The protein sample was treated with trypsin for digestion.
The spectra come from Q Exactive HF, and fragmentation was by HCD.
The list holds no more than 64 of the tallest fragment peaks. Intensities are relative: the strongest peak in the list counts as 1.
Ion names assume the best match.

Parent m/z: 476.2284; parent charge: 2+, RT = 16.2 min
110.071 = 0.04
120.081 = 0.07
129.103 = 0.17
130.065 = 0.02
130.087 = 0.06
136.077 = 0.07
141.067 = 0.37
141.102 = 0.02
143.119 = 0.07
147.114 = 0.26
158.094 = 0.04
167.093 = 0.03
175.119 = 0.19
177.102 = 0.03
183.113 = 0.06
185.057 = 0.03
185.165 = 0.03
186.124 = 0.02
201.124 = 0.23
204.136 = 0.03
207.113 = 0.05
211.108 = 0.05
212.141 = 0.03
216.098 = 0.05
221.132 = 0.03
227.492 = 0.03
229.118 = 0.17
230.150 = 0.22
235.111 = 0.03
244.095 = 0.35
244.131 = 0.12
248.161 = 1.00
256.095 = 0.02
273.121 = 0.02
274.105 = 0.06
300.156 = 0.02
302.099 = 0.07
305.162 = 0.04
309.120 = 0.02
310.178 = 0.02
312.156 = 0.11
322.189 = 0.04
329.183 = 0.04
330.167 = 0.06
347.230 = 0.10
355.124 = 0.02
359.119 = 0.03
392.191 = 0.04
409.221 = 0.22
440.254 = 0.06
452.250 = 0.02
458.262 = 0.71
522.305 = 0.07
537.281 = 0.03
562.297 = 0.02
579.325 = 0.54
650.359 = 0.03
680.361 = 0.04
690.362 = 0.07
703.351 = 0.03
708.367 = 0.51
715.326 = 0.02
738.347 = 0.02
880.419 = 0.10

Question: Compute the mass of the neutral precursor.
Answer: By the relation M = (m/z − 1.00728) × 2, M is 950.442 Da.

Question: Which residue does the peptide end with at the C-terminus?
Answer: The residue is arginine (R).

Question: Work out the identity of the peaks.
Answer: 120.081 (imm F), 158.094 (y1-NH3), 175.119 (y1), 216.098 (a2), 244.095 (b2), 300.156 (internal-EGI), 305.162 (y2-NH3), 322.189 (y2), 355.124 (b3-H2O), 359.119 (internal-D(+57.02)EG), 392.191 (y3-NH3), 409.221 (y3), 522.305 (y4), 562.297 (y5-NH3), 579.325 (y5), 690.362 (y6-H2O), 708.367 (y6), 880.419 (y7)

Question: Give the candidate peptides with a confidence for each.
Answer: AD(+57.02)EGISFR
Est. probability: 90%

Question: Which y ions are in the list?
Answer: y1, y2, y3, y4, y5, y6 and y7.

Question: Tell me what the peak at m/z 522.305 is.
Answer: That's y4 at m/z 522.305, in other words the last 4 residues (ISFR), charge 1+.

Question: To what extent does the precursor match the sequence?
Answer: By calculation the m/z is 476.2302, which means an error of -3.7 ppm.